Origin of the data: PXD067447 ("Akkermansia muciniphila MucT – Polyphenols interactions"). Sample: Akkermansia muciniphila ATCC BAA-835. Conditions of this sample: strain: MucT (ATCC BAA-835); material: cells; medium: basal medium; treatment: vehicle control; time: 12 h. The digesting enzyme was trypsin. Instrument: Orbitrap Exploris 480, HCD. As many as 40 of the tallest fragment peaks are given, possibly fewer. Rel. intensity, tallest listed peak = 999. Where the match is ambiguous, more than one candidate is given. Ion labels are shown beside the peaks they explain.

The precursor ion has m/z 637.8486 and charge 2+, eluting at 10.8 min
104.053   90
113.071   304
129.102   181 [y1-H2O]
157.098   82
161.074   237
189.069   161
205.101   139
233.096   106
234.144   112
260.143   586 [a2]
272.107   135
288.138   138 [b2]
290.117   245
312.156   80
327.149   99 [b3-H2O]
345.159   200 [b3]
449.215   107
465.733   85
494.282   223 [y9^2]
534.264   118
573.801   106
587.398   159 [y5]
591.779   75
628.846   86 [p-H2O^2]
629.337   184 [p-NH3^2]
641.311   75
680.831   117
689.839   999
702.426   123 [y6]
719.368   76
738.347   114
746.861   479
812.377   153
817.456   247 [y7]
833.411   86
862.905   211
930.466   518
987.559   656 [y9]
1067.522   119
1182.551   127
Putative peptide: C(pam)IGIDDKGRVK
ID confidence: 75%
Close rivals: none
Precursor neutral mass: 1273.683 Da